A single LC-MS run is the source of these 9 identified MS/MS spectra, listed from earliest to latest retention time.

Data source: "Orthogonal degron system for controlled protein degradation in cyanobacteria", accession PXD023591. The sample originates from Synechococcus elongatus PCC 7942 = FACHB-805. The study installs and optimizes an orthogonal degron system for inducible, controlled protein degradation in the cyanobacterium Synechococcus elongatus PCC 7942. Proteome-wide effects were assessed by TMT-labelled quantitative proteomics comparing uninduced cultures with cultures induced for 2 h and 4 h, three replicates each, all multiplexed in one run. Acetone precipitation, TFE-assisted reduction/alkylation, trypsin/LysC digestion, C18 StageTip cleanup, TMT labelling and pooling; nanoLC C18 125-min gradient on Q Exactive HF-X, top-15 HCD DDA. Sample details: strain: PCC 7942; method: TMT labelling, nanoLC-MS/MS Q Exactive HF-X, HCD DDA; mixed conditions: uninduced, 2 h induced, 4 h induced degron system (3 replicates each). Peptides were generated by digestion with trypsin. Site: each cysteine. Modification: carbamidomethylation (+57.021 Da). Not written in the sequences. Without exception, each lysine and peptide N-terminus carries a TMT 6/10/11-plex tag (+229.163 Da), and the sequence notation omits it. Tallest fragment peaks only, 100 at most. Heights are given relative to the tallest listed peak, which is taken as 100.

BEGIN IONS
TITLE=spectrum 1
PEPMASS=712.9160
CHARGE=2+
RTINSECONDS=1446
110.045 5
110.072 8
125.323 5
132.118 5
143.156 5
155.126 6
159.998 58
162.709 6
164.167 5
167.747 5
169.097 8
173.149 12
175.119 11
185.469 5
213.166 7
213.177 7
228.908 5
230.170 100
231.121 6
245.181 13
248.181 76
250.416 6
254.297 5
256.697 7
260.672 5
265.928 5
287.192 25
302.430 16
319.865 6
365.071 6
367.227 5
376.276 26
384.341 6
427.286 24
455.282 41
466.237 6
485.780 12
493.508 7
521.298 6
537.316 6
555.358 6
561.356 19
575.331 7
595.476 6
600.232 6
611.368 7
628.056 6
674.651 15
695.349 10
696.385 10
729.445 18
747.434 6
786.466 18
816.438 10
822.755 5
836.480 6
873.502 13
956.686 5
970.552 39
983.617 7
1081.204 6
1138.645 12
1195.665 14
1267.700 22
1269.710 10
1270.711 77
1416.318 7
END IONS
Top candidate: GPAPSGPAGQK
P(correct): 99%
Molecular formula: C57[13C]8H107N15[15N]2O18; Calculated mass: 1423.8189 Da; Cleavages seen: 8 of 10; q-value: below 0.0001; Measured neutral mass: 1423.817 Da
Labelled peaks:
* 230.170 = tag ion
* 287.192 = b(1)
* 376.276 = y(1)
* 427.286 = a(3)
* 455.282 = b(3)
* 485.780 = y(8)^2
* 521.298 = y(9)^2
* 561.356 = y(3)
* 696.385 = b(6)
* 729.445 = y(5)
* 786.466 = y(6)
* 873.502 = y(7)
* 970.552 = y(8)
* 1138.645 = y(10)

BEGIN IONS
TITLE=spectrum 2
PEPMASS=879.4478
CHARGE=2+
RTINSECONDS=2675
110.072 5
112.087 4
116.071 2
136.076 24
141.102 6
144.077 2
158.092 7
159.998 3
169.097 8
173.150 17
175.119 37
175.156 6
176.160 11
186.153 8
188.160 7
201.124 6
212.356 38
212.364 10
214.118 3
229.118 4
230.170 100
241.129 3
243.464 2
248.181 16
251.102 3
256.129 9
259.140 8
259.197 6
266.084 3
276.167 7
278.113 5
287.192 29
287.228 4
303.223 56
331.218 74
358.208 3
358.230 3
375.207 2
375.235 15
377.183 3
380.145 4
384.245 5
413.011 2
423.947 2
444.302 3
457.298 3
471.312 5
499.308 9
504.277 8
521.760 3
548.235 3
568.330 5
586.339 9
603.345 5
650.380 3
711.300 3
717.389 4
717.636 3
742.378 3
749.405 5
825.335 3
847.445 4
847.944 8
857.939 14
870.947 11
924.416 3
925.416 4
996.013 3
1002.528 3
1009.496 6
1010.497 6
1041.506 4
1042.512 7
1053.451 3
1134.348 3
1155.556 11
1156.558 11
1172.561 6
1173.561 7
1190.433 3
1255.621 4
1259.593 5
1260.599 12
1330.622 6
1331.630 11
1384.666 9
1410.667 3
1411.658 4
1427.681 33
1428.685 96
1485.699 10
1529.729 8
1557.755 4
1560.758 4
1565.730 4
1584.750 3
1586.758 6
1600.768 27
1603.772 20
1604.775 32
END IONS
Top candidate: TPASYEYNVEVTR
P(correct): 99%
Molecular formula: C75[13C]4H121N18[15N]O26; Calculated mass: 1756.8835 Da; Cleavages seen: 11 of 12; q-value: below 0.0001; Measured neutral mass: 1756.881 Da
Labelled peaks:
* 112.087 = immonium R-NH3
* 136.076 = immonium Y
* 158.092 = y(1)-NH3
* 175.119 = y(1)
* 230.170 = tag ion
* 256.129 = internal PAS
* 259.140 = y(2)-NH3
* 276.167 = y(2)
* 303.223 = a(1)
* 331.218 = b(1)
* 358.208 = y(3)-NH3
* 375.235 = y(3)
* 377.183 = internal YNV
* 380.145 = internal SYE
* 471.312 = a(3)
* 499.308 = b(3)
* 504.277 = y(4)
* 548.235 = internal PASYE
* 568.330 = b(4)-H2O
* 586.339 = b(4)
* 603.345 = y(5)
* 711.300 = internal PASYEY
* 717.389 = y(6)
* 749.405 = b(5)
* 1009.496 = y(8)
* 1010.497 = y(8)+i
* 1041.506 = b(7)
* 1155.556 = b(8)
* 1156.558 = b(8)+i
* 1172.561 = y(9)
* 1173.561 = y(9)+i
* 1259.593 = y(10)
* 1330.622 = y(11)
* 1410.667 = y(12)-NH3
* 1427.681 = y(12)

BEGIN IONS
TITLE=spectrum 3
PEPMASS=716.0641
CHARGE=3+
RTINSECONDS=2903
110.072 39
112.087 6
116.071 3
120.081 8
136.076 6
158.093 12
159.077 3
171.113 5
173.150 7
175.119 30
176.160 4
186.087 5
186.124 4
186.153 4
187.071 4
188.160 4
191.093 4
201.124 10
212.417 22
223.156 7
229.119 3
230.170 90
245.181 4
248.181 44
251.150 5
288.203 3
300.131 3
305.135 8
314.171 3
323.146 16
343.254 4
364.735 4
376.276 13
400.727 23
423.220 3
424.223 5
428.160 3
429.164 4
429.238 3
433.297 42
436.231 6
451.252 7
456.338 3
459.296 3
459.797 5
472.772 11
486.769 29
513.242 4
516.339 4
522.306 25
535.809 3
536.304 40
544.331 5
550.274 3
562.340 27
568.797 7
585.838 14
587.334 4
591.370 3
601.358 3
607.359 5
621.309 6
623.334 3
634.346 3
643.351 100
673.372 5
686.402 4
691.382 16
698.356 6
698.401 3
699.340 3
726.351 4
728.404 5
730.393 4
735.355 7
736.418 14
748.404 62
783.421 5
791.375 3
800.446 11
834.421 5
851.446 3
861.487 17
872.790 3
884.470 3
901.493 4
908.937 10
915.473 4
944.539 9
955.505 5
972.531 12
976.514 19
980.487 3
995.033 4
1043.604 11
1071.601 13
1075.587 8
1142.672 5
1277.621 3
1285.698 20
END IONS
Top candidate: LREGDTAVVDIGEEGK
P(correct): 99%
Molecular formula: C86[13C]8H158N22[15N]2O32; Calculated mass: 2145.1683 Da; Cleavages seen: 12 of 15; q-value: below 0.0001; Measured neutral mass: 2145.170 Da
Labelled peaks:
* 112.087 = immonium R-NH3
* 159.077 = internal EG-CO
* 171.113 = internal AV
* 187.071 = internal EG
* 201.124 = internal DI-CO
* 229.119 = internal DI
* 230.170 = tag ion
* 314.171 = internal VVD
* 343.254 = b(1)
* 376.276 = y(1)
* 400.727 = b(5)^2
* 433.297 = y(2)
* 451.252 = b(6)^2
* 486.769 = b(7)^2
* 536.304 = b(8)^2
* 544.331 = y(3)-H2O
* 562.340 = y(3)
* 585.838 = b(9)^2
* 634.346 = b(10)-H2O^2
* 643.351 = b(10)^2
* 673.372 = y(4)-H2O
* 691.382 = y(4)
* 728.404 = b(12)^2
* 730.393 = y(5)-H2O
* 748.404 = y(5)
* 783.421 = b(5)-NH3
* 800.446 = b(5)
* 861.487 = y(6)
* 884.470 = b(6)-NH3
* 901.493 = b(6)
* 944.539 = a(7)
* 955.505 = b(7)-NH3
* 972.531 = b(7)
* 976.514 = y(7)
* 1043.604 = a(8)
* 1071.601 = b(8)
* 1075.587 = y(8)
* 1285.698 = b(10)

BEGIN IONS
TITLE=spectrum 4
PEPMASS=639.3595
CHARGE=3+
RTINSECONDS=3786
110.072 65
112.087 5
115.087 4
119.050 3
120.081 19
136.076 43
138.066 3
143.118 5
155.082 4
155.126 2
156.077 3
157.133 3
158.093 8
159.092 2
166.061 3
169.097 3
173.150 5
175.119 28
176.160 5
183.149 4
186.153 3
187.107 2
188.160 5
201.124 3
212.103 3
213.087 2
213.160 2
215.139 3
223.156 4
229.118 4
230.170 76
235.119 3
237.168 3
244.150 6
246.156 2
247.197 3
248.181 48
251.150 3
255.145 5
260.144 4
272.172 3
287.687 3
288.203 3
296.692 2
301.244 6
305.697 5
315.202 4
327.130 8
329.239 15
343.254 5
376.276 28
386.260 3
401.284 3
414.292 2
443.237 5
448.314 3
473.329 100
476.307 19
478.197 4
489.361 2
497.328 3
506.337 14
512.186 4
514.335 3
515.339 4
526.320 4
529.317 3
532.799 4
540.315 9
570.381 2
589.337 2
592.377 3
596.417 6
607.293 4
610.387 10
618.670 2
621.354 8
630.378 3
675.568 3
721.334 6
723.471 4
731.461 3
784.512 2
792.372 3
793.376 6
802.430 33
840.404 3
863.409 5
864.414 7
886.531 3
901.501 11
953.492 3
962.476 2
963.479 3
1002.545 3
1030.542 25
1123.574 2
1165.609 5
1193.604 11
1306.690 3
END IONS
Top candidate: VFPGGDVEYLHPK
P(correct): 99%
Molecular formula: C85[13C]8H140N18[15N]2O23; Calculated mass: 1915.0609 Da; Cleavages seen: 10 of 12; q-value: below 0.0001; Measured neutral mass: 1915.057 Da
Labelled peaks:
* 110.072 = immonium H
* 120.081 = immonium F
* 136.076 = immonium Y
* 155.082 = internal PG
* 201.124 = internal VE-CO
* 212.103 = internal PGG
* 223.156 = internal LH-CO
* 229.118 = internal VE
* 230.170 = tag ion
* 235.119 = internal HP
* 237.168 = y(2)^2
* 251.150 = internal LH
* 301.244 = a(1)
* 305.697 = y(3)^2
* 327.130 = internal PGGD
* 329.239 = b(1)
* 376.276 = y(1)
* 448.314 = a(2)
* 473.329 = y(2)
* 476.307 = b(2)
* 592.377 = y(3)-H2O
* 610.387 = y(3)
* 630.378 = b(4)
* 723.471 = y(4)
* 802.430 = b(6)
* 886.531 = y(5)
* 901.501 = b(7)
* 1002.545 = a(8)
* 1030.542 = b(8)
* 1165.609 = a(9)
* 1193.604 = b(9)
* 1306.690 = b(10)

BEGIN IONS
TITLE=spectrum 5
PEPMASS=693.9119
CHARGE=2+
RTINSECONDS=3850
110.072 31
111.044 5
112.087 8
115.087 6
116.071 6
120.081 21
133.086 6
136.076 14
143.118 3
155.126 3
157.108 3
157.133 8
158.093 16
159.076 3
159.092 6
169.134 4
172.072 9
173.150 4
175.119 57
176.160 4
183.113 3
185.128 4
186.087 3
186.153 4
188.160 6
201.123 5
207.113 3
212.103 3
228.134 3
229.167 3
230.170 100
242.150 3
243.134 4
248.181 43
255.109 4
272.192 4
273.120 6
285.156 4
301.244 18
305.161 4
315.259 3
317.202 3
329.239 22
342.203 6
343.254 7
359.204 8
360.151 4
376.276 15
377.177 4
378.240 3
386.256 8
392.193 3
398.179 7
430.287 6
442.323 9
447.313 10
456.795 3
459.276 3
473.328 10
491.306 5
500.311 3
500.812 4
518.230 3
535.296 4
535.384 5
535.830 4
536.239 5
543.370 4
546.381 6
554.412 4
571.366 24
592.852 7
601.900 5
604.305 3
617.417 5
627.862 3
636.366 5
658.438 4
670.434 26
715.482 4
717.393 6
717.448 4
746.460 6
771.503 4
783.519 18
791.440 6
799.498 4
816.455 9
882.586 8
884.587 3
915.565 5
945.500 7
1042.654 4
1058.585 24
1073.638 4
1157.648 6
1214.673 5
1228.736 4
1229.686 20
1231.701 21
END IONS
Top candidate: VLEVIVQSDR
P(correct): 99%
Molecular formula: C58[13C]4H108N15[15N]O19; Calculated mass: 1385.8081 Da; Cleavages seen: 8 of 9; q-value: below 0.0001; Measured neutral mass: 1385.809 Da
Labelled peaks:
* 112.087 = immonium R-NH3
* 157.108 = y(1)-H2O
* 158.093 = y(1)-NH3
* 175.119 = y(1)
* 230.170 = tag ion
* 273.120 = y(2)-NH3
* 301.244 = a(1)
* 329.239 = b(1)
* 342.203 = internal LEV
* 360.151 = y(3)-NH3
* 377.177 = y(3)
* 442.323 = b(2)
* 543.370 = a(3)
* 571.366 = b(3)
* 604.305 = y(5)
* 670.434 = b(4)
* 717.393 = y(6)
* 783.519 = b(5)
* 816.455 = y(7)
* 882.586 = b(6)
* 945.500 = y(8)
* 1058.585 = y(9)

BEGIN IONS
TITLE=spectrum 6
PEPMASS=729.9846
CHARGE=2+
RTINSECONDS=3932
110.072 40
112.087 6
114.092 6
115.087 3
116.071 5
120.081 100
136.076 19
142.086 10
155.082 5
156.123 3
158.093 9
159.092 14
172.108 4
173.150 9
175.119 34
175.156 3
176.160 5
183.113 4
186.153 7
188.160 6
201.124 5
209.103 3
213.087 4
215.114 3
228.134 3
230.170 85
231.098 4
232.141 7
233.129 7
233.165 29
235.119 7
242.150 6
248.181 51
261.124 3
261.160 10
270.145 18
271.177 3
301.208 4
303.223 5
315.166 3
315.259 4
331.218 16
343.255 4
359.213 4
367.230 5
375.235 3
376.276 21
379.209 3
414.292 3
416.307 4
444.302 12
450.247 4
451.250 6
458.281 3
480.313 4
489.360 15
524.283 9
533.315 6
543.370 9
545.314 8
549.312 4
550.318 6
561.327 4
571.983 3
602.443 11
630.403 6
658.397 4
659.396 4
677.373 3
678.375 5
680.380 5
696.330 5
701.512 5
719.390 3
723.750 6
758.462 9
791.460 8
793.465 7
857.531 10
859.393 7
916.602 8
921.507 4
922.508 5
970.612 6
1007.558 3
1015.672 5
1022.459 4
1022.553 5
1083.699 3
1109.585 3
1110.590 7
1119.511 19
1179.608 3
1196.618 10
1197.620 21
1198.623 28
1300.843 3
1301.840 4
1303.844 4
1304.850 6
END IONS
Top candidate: TIVSQVILK
P(correct): 99%
Molecular formula: C62[13C]8H125N13[15N]2O17; Calculated mass: 1457.9587 Da; Cleavages seen: 8 of 8; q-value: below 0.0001; Measured neutral mass: 1457.955 Da
Labelled peaks:
* 230.170 = tag ion
* 303.223 = a(1)
* 331.218 = b(1)
* 376.276 = y(1)
* 416.307 = a(2)
* 444.302 = b(2)
* 489.360 = y(2)
* 543.370 = b(3)
* 602.443 = y(3)
* 630.403 = b(4)
* 701.512 = y(4)
* 758.462 = b(5)
* 857.531 = b(6)
* 916.602 = y(6)
* 970.612 = b(7)
* 1015.672 = y(7)
* 1083.699 = b(8)

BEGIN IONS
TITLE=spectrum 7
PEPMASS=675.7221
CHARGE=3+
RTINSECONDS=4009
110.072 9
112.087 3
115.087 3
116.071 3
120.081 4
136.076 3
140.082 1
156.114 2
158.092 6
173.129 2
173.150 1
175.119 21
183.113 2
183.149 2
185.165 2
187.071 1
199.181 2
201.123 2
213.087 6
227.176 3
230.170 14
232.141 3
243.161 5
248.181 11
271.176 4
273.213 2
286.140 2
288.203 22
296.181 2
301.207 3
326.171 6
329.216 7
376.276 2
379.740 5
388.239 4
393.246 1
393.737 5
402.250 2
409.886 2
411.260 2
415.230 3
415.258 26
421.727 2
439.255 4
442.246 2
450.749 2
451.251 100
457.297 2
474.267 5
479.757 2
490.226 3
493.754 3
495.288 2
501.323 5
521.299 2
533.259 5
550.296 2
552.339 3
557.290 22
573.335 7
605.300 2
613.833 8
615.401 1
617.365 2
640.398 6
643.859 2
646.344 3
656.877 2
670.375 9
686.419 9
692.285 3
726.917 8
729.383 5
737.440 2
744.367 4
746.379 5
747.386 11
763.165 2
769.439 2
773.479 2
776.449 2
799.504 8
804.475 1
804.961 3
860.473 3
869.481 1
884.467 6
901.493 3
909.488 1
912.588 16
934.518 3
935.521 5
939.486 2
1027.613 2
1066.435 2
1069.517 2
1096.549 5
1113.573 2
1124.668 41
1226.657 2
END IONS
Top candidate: ASLREDPDIILVGELR
P(correct): 99%
Molecular formula: C86[13C]4H154N23[15N]O28; Calculated mass: 2024.1469 Da; Cleavages seen: 15 of 15; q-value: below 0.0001; Measured neutral mass: 2024.144 Da
Labelled peaks:
* 112.087 = immonium R-NH3
* 158.092 = y(1)-NH3
* 173.129 = internal SL-CO
* 175.119 = y(1)
* 183.113 = internal SL-H2O
* 187.071 = internal GE
* 199.181 = internal II-CO
* 201.123 = internal SL
* 213.087 = internal DP
* 227.176 = internal II
* 230.170 = tag ion
* 271.176 = y(2)-NH3
* 273.213 = a(1)
* 286.140 = internal VGE
* 288.203 = y(2)
* 301.207 = b(1)
* 326.171 = internal PDI
* 329.216 = b(4)^2
* 388.239 = b(2)
* 393.737 = b(5)^2
* 439.255 = internal PDII
* 442.246 = b(6)-H2O^2
* 451.251 = b(6)^2
* 474.267 = y(4)
* 501.323 = b(3)
* 552.339 = internal PDIIL
* 557.290 = b(8)^2
* 573.335 = y(5)
* 613.833 = b(9)^2
* 640.398 = b(4)-NH3
* 670.375 = b(10)^2
* 686.419 = y(6)
* 726.917 = b(11)^2
* 769.439 = b(5)-NH3
* 776.449 = b(12)^2
* 799.504 = y(7)
* 804.961 = b(13)^2
* 860.473 = b(14)-H2O^2
* 869.481 = b(14)^2
* 884.467 = b(6)-NH3
* 901.493 = b(6)
* 912.588 = y(8)
* 1027.613 = y(9)
* 1096.549 = b(8)-NH3
* 1113.573 = b(8)
* 1124.668 = y(10)
* 1226.657 = b(9)
Likely also present: GMDITIVTSANSDEEGR/3 at m/z 675.33, with y(2) 232.141, y(4) 490.226, b(3) 533.259, b(4) 646.344, y(6) 692.285, b(5) 747.386

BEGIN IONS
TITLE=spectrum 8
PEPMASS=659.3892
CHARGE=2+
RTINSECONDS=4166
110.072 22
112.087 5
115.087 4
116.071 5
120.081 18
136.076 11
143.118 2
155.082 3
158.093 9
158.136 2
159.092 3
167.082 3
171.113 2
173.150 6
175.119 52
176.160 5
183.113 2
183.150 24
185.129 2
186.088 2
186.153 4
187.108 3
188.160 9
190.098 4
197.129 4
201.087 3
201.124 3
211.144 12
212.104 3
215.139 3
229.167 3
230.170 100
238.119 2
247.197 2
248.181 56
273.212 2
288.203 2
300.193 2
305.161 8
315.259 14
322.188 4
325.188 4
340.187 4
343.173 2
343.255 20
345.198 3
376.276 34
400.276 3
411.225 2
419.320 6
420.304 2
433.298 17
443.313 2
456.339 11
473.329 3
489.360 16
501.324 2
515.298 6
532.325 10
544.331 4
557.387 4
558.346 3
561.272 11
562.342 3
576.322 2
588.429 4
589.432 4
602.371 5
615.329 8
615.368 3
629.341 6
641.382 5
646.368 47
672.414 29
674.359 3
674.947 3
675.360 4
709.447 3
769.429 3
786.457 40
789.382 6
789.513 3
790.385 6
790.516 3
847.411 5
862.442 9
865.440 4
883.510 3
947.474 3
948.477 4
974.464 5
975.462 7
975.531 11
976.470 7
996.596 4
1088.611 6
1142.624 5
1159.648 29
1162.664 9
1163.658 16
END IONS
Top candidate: LITDNPIFR
P(correct): 99%
Molecular formula: C58[13C]4H101N14[15N]O16; Calculated mass: 1316.7655 Da; Cleavages seen: 8 of 8; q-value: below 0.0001; Measured neutral mass: 1316.764 Da
Labelled peaks:
* 112.087 = immonium R-NH3
* 120.081 = immonium F
* 158.093 = y(1)-NH3
* 175.119 = y(1)
* 230.170 = tag ion
* 305.161 = y(2)-NH3
* 315.259 = a(1)
* 322.188 = y(2)
* 325.188 = internal NPI
* 343.255 = b(1)
* 456.339 = b(2)
* 515.298 = y(4)-NH3
* 532.325 = y(4)
* 557.387 = b(3)
* 629.341 = y(5)-NH3
* 646.368 = y(5)
* 672.414 = b(4)
* 769.429 = b(5)-NH3
* 786.457 = b(5)
* 862.442 = y(7)
* 883.510 = b(6)
* 975.531 = y(8)
* 996.596 = b(7)

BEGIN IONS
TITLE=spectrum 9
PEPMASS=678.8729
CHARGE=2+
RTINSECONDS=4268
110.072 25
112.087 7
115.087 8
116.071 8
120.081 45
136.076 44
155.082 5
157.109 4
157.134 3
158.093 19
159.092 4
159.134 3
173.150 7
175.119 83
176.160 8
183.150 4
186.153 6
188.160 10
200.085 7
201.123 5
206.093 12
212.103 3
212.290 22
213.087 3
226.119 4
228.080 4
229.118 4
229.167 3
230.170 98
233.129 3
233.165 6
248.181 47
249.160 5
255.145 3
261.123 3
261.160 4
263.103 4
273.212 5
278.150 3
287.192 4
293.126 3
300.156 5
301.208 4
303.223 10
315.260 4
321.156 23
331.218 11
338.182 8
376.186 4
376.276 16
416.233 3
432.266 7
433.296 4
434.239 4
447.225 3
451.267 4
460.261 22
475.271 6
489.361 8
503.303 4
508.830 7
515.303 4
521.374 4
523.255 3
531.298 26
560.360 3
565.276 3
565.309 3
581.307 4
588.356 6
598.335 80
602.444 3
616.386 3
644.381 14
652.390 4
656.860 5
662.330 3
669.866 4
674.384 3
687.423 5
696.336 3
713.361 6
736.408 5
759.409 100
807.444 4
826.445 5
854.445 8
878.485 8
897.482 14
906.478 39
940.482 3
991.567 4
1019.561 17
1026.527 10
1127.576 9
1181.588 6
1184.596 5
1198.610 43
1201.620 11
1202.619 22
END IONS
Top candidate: TEALDFLYR
P(correct): 99%
Molecular formula: C60[13C]4H98N13[15N]O18; Calculated mass: 1355.7288 Da; Cleavages seen: 8 of 8; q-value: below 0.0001; Measured neutral mass: 1355.731 Da
Labelled peaks:
* 112.087 = immonium R-NH3
* 120.081 = immonium F
* 136.076 = immonium Y
* 157.109 = y(1)-H2O
* 158.093 = y(1)-NH3
* 175.119 = y(1)
* 201.123 = internal LD-CO
* 229.118 = internal LD
* 230.170 = tag ion
* 233.165 = internal FL-CO
* 261.160 = internal FL
* 263.103 = internal DF
* 300.156 = internal ALD
* 303.223 = a(1)
* 321.156 = y(2)-NH3
* 331.218 = b(1)
* 338.182 = y(2)
* 376.186 = internal LDF
* 432.266 = a(2)
* 434.239 = y(3)-NH3
* 447.225 = internal ALDF
* 451.267 = y(3)
* 460.261 = b(2)
* 503.303 = a(3)
* 531.298 = b(3)
* 581.307 = y(4)-NH3
* 598.335 = y(4)
* 616.386 = a(4)
* 644.381 = b(4)
* 669.866 = precursor-H2O^2
* 696.336 = y(5)-NH3
* 713.361 = y(5)
* 759.409 = b(5)
* 826.445 = y(6)
* 878.485 = a(6)
* 897.482 = y(7)
* 906.478 = b(6)
* 991.567 = a(7)
* 1019.561 = b(7)
* 1026.527 = y(8)